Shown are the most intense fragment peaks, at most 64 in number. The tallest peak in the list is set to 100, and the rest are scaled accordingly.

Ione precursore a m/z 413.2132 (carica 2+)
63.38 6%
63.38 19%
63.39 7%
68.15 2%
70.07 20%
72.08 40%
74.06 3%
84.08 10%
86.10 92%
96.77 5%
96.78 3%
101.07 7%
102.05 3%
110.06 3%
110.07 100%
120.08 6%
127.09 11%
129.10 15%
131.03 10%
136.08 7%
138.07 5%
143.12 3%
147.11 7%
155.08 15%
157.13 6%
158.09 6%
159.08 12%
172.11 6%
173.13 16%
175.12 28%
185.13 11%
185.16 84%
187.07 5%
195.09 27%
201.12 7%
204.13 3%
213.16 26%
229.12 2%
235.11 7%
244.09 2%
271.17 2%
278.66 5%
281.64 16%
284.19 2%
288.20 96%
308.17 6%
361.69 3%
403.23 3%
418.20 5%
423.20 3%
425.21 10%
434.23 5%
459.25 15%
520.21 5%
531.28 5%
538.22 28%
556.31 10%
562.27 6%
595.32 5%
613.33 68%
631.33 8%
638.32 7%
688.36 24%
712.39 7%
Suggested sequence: HGIDDIR, 0.99
Elemental formula: C34H56N12O12 | Calculated mass: 824.4141 Da | Mass error: -2.7 ppm | Share of listed intensity explained: 51% | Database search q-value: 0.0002 | Measured neutral mass: 824.412 Da
Matched peaks: 86.10 immonium L/I, 110.07 immonium H, 158.09 y1-NH3, 175.12 y1, 195.09 b2, 201.12 int ID-CO, 229.12 int ID, 271.17 y2-NH3, 288.20 y2, 308.17 b3, 403.23 y3, 423.20 b4, 520.21 b5-H2O, 538.22 b5, 613.33 y5-H2O, 631.33 y5, 688.36 y6

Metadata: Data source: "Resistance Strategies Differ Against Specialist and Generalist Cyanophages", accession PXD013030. Conditions of this sample: organism: Synechococcus; treatment: cyanophage infection. Digestion enzyme: trypsin. Mass spectrometer Q Exactive, fragmentation HCD.